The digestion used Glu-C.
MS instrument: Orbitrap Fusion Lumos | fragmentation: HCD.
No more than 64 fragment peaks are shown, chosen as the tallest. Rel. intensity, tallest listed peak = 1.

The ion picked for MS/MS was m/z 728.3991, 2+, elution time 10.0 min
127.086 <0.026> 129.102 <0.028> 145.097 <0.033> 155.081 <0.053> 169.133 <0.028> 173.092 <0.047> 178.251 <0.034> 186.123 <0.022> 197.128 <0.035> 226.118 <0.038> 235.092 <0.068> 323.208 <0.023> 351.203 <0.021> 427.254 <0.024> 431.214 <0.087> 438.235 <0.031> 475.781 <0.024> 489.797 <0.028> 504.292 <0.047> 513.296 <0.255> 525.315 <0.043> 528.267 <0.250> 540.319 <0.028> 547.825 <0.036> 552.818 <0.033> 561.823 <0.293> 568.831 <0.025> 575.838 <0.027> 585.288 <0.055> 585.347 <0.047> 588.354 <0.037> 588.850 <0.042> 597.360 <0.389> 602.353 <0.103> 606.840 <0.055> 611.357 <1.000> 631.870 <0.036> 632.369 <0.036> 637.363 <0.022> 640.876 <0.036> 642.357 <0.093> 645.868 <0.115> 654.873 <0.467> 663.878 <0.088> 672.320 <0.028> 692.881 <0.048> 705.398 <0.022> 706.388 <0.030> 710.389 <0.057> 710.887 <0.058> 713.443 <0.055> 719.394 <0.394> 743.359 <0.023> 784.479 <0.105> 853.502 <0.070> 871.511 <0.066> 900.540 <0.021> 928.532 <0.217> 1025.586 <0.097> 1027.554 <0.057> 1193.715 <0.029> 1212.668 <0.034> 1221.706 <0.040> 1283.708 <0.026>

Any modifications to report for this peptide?
No reportable modification.

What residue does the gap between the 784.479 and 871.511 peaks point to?
Measured gap 87.032 versus residue mass 87.032: a match to serine (S).

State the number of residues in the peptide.
15 residues.

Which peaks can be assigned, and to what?
b13²⁺	611.357
b14²⁺	654.873
p-H2O²⁺	719.394
b12²⁺	561.823
b11²⁺	513.296
y5	528.267
b10	928.532
b14-H2O²⁺	645.868
b8	784.479
b13-H2O²⁺	602.353
b11	1025.586
y13²⁺	642.357
y4	431.214
b9-H2O	853.502
y2	235.092
b9	871.511
y10	1027.554
y12²⁺	606.840
b7	713.443
y6	585.288
b2-H2O	155.081
y14²⁺	692.881
b2	173.092
b6	585.347
b11-H2O²⁺	504.292
b13	1221.706
b3-H2O	226.118
PV internal	197.128
y12	1212.668
a2	145.097
b12-H2O²⁺	552.818
a13	1193.715
y7	672.320
PV-CO internal	169.133
y13	1283.708
b9-H2O²⁺	427.254
y8	743.359
GK internal	186.123
a10	900.540
GPPV internal	351.203

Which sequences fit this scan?
#1 ATAGKRKASGPPVSE (99%)

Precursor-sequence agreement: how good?
The theoretical value, m/z 728.3993, yields a relative error of -0.3 ppm.

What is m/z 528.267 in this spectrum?
mz=528.267; ion=y5; description=the last 5 residues (PPVSE), charge 1+